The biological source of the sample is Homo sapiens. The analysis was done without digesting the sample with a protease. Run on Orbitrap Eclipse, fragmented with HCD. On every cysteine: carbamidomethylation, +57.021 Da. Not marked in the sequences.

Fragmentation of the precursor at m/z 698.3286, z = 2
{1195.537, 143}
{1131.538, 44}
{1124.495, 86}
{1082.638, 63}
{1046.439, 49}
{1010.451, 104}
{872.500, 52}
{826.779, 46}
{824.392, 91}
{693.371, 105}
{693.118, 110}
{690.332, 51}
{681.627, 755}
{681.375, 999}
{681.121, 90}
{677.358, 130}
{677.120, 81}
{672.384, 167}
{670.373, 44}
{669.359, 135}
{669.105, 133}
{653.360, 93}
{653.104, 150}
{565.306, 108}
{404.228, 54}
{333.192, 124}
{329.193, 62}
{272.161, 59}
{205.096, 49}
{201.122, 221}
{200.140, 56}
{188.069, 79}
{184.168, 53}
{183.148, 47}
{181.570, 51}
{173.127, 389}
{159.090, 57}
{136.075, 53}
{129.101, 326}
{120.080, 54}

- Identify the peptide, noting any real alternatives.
  SLANWM(ox)CLAKW - 99%

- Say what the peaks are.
  159.090 is imm(W) | 173.127 is a2 | 201.122 is b2 | 205.096 is y1 | 272.161 is b3 | 333.192 is y2 | 404.228 is y3 | 824.392 is y6 | 1010.451 is y7 | 1046.439 is b9-17 | 1124.495 is y8 | 1131.538 is y9-64 | 1195.537 is y9
Likely also present: LNSPLSLPFVPGR, charge 2, m/z 698.90; its peaks: 329.193 is y3 | 672.384 is y6 | 872.500 is y8 | 1082.638 is y10